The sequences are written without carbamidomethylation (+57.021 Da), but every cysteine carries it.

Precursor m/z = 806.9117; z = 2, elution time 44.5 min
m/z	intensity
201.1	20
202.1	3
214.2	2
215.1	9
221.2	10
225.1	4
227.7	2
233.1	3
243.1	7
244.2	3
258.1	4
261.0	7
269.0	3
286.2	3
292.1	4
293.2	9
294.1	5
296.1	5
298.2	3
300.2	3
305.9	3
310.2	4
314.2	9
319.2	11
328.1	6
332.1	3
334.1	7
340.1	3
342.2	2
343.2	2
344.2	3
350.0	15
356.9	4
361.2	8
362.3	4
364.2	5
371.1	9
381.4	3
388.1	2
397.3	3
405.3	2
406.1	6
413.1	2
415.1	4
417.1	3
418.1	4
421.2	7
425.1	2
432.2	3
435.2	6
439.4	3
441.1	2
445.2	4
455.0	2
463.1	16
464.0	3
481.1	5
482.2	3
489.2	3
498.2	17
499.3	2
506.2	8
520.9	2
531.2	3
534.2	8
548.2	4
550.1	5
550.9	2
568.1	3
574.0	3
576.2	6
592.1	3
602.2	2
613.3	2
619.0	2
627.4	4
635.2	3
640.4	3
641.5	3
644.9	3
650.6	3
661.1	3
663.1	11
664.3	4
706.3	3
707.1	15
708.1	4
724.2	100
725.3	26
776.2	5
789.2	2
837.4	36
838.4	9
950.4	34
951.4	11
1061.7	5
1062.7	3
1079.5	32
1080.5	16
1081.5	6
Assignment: AEIGYEIIPEHWR - confident
PTMs: none
Formula: C75H109N19O21
Explained intensity: 53%
Bonds covered: 9 of 12
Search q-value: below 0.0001
Protein: Uncharacterized N-acetyltransferase YoaA (yoaA, O34569)
Residues the ladder does not order: A1-E2, P9-E10, W12-R13
Peak identities: 201.1 = b2, 286.2 = a3, 296.1 = b3-H2O, 314.2 = b3, 361.2 = y2, 371.1 = b4, 498.2 = y3, 499.3 = y3 13C, 506.2 = a5, 534.2 = b5, 706.3 = y5-H2O, 707.1 = y11 2+ or y5-NH3, 724.2 = y5, 725.3 = y5 13C, 776.2 = b7, 837.4 = y6, 838.4 = y6 13C, 950.4 = y7, 951.4 = y7 13C, 1079.5 = y8, 1080.5 = y8 13C

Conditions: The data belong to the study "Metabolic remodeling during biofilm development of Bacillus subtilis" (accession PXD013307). The specimen is from Bacillus subtilis subsp. subtilis NCIB 3610 = ATCC 6051 = DSM 10. Protease: trypsin. Ion dissociation was performed by HCD. The fragment scans are low resolution (about ±0.5 m/z).